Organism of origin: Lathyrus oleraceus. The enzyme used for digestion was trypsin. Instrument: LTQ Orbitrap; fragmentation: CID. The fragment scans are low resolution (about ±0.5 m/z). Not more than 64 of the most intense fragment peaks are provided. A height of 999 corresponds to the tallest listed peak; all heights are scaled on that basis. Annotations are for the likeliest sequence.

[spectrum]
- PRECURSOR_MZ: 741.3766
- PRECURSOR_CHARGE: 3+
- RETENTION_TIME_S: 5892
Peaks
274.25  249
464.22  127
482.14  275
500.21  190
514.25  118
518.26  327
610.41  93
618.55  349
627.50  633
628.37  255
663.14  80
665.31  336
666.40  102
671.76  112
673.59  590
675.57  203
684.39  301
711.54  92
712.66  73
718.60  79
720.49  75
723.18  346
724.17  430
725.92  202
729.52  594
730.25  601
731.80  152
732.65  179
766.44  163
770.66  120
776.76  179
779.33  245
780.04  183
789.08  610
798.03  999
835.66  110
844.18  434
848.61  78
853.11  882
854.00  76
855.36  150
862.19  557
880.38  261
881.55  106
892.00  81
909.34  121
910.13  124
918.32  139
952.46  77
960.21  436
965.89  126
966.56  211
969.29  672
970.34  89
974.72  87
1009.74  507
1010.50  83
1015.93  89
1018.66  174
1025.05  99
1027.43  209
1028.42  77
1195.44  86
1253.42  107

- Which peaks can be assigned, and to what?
  274.25 y2 | 500.21 b5 or y4-18 | 514.25 y8^2 | 518.26 y4 | 610.41 b6-18 | 627.50 y10^2 | 665.31 y5 | 666.40 y5 iso1 | 671.76 b12^2 | 684.39 y11^2 | 766.44 y6 | 779.33 b14^2 | 798.03 y13^2 | 844.18 b15-18^2 | 853.11 b15^2 | 855.36 b8 | 862.19 y14^2 | 880.38 y7 | 881.55 y7 iso1 | 918.32 y15^2 | 952.46 b9-17 | 969.29 y16^2 | 1018.66 y17^2 | 1027.43 y8 | 1028.42 y8 iso1

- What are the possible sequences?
  SVVTLQLNNPEFNTFEDVR
Posterior probability: 99%
Could also be: nothing close

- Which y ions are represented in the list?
  y2, y4, y5, y6, y7, y8, y10, y11, y13, y14, y15, y16 and y17.

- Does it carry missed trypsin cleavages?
  No site was missed.